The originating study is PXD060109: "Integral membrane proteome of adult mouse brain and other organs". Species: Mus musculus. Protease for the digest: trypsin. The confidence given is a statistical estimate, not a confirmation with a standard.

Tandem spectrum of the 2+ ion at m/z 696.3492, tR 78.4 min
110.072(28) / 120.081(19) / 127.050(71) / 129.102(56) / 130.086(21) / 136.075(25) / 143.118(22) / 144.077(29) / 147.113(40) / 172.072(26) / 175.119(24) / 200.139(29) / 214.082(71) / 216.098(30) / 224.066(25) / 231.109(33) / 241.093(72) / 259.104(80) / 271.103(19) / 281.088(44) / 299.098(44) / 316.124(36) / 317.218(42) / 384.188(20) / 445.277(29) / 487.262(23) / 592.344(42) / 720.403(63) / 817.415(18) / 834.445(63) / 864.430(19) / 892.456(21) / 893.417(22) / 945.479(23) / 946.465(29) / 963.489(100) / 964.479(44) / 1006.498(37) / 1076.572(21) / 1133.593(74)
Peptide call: [+57.0215]-NSGIENGAFQGLK (fair, 80%)
Ions assigned: imm F = 120.081 | y_1-18 = 129.102 | y_1-17 = 130.086 | a_1 = 144.077 | y_1 = 147.113 | b_1 = 172.072 | a_2 = 231.109 | b_2-18 = 241.093 | b_2 = 259.104 | b_3-17 = 299.098 | b_3 = 316.124 | y_3 = 317.218 | y_4 = 445.277 | y_5 = 592.344 | y_7 = 720.403 | y_8-17 = 817.415 | y_8 = 834.445 | y_9-18 = 945.479 | y_9-17 = 946.465 | y_9 = 963.489 | y_10 = 1076.572 | y_11 = 1133.593